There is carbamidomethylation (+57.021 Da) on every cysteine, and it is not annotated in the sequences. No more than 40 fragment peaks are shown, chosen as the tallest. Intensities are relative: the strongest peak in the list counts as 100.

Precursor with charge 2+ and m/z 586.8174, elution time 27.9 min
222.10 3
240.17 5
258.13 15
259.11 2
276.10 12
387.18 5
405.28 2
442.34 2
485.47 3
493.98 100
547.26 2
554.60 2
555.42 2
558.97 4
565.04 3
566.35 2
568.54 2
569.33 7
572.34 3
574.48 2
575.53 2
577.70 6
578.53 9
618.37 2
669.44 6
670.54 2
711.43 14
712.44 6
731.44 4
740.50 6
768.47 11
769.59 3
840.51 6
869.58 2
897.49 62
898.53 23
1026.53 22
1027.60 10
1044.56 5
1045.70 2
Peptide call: GEVRLNVEEK (almost certain)
Modified residues: none | Formula: C49H85N15O18 | Monoisotopic mass: 1171.6197 Da | Precursor error: +0.5 ppm | Intensity explained: 78% | Bond coverage: 7 of 9 | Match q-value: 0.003 | Measured neutral mass: 1171.620 Da | Residues the ladder does not order: G1-E2, V3-R4
Ions assigned:
222.10 3 n/a
240.17 5 n/a
258.13 15 a3 or y2-H2O
259.11 2 n/a
276.10 12 y2
387.18 5 y3-H2O
405.28 2 y3
442.34 2 b4
485.47 3 n/a
493.98 100 y8(2+)
547.26 2 n/a
554.60 2 n/a
555.42 2 n/a
558.97 4 n/a
565.04 3 n/a
566.35 2 n/a
568.54 2 n/a
569.33 7 n/a
572.34 3 n/a
574.48 2 n/a
575.53 2 n/a
577.70 6 n/a
578.53 9 precursor-NH3(2+)
618.37 2 y5
669.44 6 b6
670.54 2 b6 isotope
711.43 14 n/a
712.44 6 n/a
731.44 4 y6
740.50 6 a7
768.47 11 b7
769.59 3 b7 isotope
840.51 6 n/a
869.58 2 n/a
897.49 62 b8
898.53 23 b8 isotope
1026.53 22 b9
1027.60 10 b9 isotope
1044.56 5 n/a
1045.70 2 n/a

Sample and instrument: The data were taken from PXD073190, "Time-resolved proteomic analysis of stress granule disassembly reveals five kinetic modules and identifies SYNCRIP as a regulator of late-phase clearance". The sample originates from Homo sapiens. The digest was prepared with trypsin. The measurements used LTQ Orbitrap as the mass spectrometer and CID for fragmentation. Fragment m/z values are accurate only to about 0.5.